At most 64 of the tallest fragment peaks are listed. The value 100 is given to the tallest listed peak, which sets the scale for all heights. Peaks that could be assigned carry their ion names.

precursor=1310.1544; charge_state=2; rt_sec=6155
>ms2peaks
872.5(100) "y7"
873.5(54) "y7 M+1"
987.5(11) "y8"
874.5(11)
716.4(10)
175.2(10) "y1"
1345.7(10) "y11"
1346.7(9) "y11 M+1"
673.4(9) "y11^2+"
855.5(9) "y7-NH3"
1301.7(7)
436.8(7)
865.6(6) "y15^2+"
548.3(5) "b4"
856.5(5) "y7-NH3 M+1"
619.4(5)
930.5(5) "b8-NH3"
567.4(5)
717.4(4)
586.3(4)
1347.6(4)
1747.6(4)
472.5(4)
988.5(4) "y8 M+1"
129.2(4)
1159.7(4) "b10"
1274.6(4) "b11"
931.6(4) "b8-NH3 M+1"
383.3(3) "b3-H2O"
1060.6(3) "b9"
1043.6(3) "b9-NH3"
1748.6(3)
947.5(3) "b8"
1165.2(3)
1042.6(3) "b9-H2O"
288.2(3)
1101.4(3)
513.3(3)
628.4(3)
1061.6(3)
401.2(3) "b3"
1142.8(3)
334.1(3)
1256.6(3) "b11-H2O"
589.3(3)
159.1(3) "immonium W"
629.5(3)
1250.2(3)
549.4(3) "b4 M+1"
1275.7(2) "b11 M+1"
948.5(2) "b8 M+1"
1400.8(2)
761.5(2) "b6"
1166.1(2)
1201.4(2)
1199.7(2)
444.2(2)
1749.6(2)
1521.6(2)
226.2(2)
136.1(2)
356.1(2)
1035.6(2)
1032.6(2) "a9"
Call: LTWFVNEGLVDGWDDPRFPTVR
Confidence: 99%
Formula: C122H175N31O34
Error: +0.9 ppm
Intensity explained: 69%
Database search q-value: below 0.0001
Protein match: Bifunctional glutamate/proline--tRNA ligase (EPRS1, P07814)

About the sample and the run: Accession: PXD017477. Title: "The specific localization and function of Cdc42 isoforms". Organism(s): Homo sapiens. Protease for the digest: trypsin. Run on Orbitrap Fusion, fragmented with HCD. The fragment scans are low resolution (about ±0.5 m/z).